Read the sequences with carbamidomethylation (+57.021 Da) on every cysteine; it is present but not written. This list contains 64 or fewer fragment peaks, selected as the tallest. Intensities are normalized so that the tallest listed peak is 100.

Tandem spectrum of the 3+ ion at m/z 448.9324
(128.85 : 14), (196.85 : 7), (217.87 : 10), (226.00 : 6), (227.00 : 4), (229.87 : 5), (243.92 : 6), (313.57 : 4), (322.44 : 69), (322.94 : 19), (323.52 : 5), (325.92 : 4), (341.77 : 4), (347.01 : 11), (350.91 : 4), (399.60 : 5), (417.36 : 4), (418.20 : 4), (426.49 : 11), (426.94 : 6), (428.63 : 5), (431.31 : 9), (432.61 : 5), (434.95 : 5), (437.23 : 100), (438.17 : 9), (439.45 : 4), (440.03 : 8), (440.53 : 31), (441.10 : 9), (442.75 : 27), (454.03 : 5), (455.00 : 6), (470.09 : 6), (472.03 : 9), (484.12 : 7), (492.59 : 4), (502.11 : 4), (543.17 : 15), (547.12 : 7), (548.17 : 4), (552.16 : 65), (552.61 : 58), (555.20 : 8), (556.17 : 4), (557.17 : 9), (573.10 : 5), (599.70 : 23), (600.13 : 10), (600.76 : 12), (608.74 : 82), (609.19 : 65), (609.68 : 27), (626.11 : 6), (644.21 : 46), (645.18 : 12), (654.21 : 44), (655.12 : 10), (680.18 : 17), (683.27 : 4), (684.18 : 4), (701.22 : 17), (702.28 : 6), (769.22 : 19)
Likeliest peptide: KLTETKPTVATR [99%]
PTMs: none
Elemental formula: C58H105N17O19
Calculated monoisotopic mass: 1343.7773 Da
Error: -1.4 ppm
Share of listed intensity explained: 48%
Bond coverage: 7 of 11
Order taken from the database: T3-E4, T8-V9, A10-R12
Assignments:
y6++: 322.44
y3: 347.01
b7++: 399.60
y8++: 437.23
b8-H2O++: 441.10
precursor-H2O+++: 442.75
b4: 472.03
y10-H2O++: 543.17
y5: 547.12
y10++: 552.16
b5-H2O: 555.20
b5: 573.10
y11++: 608.74
y6: 644.21
y6 13C: 645.18
b6-H2O: 683.27
b6: 701.22
b6 13C: 702.28

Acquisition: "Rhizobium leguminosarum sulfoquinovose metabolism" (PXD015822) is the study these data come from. Species of origin: Rhizobium cf. leguminosarum. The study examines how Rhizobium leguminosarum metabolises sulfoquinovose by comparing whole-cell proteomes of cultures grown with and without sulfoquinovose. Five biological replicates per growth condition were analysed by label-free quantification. Experimental condition: material: whole cell lysate; treatment: sulfoquinovose. Peptides were generated by digestion with trypsin. MS2 spectra: CID, acquired on LTQ Orbitrap Elite. Fragment m/z values are accurate only to about 0.5.